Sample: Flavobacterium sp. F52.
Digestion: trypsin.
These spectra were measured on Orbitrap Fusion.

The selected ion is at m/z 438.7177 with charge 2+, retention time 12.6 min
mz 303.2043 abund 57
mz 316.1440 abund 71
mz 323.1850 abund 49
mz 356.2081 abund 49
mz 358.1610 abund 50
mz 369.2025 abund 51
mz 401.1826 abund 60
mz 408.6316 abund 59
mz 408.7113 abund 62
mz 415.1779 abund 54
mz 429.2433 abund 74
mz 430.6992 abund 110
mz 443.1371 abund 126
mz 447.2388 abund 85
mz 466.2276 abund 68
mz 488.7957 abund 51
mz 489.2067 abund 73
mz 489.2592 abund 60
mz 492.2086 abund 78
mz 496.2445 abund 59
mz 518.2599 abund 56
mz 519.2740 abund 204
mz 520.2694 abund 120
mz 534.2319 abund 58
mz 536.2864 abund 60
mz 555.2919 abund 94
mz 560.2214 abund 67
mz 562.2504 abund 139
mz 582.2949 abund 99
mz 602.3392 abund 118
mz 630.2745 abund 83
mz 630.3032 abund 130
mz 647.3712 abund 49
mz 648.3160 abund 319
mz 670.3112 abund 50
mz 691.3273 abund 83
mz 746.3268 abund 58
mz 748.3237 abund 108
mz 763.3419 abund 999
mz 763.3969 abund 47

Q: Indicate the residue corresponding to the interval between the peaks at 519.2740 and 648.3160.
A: Here the gap is 129.0420, a match for glutamate (E) with its residue mass of 129.0426.

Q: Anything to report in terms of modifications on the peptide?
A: None to report.

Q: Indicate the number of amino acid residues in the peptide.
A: 8 residues in total.

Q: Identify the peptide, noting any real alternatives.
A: IDESEVGK [0.95]

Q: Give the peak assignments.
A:
mz,ion
303.20,y3
519.27,y5
648.32,y6
763.34,y7
358.16,b3
630.30,y6-H2O

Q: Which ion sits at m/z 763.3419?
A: That peak, m/z 763.3419, is y7: the last 7 residues (DESEVGK), charge 1+.

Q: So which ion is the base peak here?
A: m/z: 763.3419 | Ion: y7 | Description: the last 7 residues (DESEVGK), charge 1+